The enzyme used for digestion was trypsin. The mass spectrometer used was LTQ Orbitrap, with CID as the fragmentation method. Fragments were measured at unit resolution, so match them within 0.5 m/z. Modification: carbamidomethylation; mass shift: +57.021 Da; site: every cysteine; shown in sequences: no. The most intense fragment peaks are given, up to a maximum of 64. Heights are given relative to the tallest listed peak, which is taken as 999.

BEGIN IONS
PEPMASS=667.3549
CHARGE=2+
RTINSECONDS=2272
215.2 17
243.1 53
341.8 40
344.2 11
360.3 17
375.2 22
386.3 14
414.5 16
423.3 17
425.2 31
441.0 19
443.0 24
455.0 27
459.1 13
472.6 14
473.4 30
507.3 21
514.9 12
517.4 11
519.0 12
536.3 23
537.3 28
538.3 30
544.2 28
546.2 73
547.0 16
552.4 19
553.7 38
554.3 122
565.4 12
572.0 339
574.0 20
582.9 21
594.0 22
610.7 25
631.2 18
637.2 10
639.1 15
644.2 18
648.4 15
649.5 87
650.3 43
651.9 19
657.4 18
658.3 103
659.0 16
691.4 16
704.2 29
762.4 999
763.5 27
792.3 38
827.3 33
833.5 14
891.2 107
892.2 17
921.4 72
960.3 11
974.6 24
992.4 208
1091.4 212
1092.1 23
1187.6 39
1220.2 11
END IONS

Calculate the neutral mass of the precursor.
A neutral mass of 1332.695 Da follows from (m/z − 1.00728) × 2.

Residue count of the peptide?
Length: 12 residues.

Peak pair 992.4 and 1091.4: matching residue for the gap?
Delta = 99.0; match: valine (V) (residue mass 99.1).

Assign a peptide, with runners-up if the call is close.
IEVTEPASFNVK
Match probability: 0.99

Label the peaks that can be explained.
{"243.1": "b2", "425.2": "b4-H2O", "443.0": "b4", "507.3": "y4", "544.2": "a5", "546.2": "y10++", "554.3": "b5-H2O", "572.0": "b5", "594.0": "y5", "610.7": "y11++", "658.3": "prec-H2O++", "762.4": "y7", "763.5": "y7 isotope", "827.3": "b8", "891.2": "y8", "892.2": "y8 isotope", "992.4": "y9", "1091.4": "y10", "1187.6": "b11"}

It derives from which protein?
DNA-binding protein-related-like (Os01g0754100, Q0JJ87), residues 112 to 123.

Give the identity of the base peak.
The peak at m/z 762.4 is y7: the last 7 residues (PASFNVK), charge 1+.